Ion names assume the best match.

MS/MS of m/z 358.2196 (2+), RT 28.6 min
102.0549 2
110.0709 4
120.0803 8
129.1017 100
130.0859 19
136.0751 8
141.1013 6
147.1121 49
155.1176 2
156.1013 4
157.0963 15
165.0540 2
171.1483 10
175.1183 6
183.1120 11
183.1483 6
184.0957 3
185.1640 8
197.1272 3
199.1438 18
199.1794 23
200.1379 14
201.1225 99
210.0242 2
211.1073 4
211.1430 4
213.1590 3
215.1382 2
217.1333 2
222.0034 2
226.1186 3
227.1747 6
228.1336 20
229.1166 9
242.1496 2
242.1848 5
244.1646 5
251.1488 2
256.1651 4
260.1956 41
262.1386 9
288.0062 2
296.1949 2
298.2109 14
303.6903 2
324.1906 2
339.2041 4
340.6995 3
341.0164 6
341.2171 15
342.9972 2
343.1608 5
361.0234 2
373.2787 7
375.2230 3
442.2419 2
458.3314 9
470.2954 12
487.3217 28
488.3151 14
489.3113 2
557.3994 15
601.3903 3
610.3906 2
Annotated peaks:
* 129.1017 = y1-18
* 130.0859 = y1-17
* 147.1121 = y1
* 200.1379 = a3
* 228.1336 = b3
* 242.1848 = y2-18
* 260.1956 = y2
* 343.1608 = b4
* 373.2787 = y3
* 470.2954 = y4-18
* 601.3903 = y5
Call: GGLDIIK
Estimated probability: 0.98
PTMs: none
Elemental formula: C32H58N8O10
Monoisotopic mass: 714.4276 Da
Mass error: -4.1 ppm
Cleavages seen: 5 of 6
Measured neutral mass: 714.425 Da
Residues the ladder does not order: none

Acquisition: Taxonomy: Homo sapiens. Peptides were generated by digestion with trypsin. Instrument: Q Exactive HF (fragmentation by HCD).